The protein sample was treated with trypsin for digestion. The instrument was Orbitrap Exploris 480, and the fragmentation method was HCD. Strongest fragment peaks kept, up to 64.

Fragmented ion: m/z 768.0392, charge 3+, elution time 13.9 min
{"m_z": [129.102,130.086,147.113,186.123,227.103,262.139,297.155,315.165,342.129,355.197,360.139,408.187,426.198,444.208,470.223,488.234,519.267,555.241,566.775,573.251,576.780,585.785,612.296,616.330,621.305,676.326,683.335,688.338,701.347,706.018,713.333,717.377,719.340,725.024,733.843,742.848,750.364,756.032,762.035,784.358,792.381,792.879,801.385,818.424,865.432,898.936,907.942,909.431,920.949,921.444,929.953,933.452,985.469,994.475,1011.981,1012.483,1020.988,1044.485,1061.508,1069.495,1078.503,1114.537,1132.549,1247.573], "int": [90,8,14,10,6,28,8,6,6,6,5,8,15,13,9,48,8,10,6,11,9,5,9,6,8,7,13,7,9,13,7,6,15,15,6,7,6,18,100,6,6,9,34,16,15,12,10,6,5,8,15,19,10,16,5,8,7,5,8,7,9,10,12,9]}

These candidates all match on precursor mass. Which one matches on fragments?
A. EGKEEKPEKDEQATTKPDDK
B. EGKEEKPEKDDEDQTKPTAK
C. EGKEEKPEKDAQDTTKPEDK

Result: C, EGKEEKPEKDAQDTTKPEDK. Matched b and y ions: 17 for A, 15 for B and 26 for C.

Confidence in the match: 0.99
Peak labels:
mz,ion
147.11,y1
262.14,y2
488.23,y4
616.33,y5
717.38,y6
818.42,y7
933.45,y8
1061.51,y9
1132.55,y10
566.78,y10^2+
1247.57,y11
688.34,y12^2+
801.39,y14^2+
865.43,y15^2+
929.95,y16^2+
994.48,y17^2+
706.02,y18^3+
725.02,y19^3+
315.17,b3
444.21,b4
573.25,b5
701.35,b6
585.79,b10^2+
621.31,b11^2+
742.85,b13^2+
907.94,b16^2+
1020.99,b18^2+
1078.50,b19^2+
129.10,y1-H2O
130.09,y1-NH3
470.22,y4-H2O
1044.49,y9-NH3
1114.54,y10-H2O
792.38,y14-H2O^2+
792.88,y14-NH3^2+
920.95,y16-H2O^2+
921.44,y16-NH3^2+
985.47,y17-H2O^2+
297.16,b3-H2O
426.20,b4-H2O
555.24,b5-H2O
683.34,b6-H2O
909.43,b8-H2O
519.27,b9-H2O^2+
576.78,b10-H2O^2+
612.30,b11-H2O^2+
676.33,b12-H2O^2+
733.84,b13-H2O^2+
784.36,b14-H2O^2+
898.94,b16-H2O^2+
1011.98,b18-H2O^2+
1012.48,b18-NH3^2+
1069.50,b19-H2O^2+
762.04,parent-H2O^3+
186.12,int. GK
227.10,int. PE
342.13,int. PED
355.20,int. EKP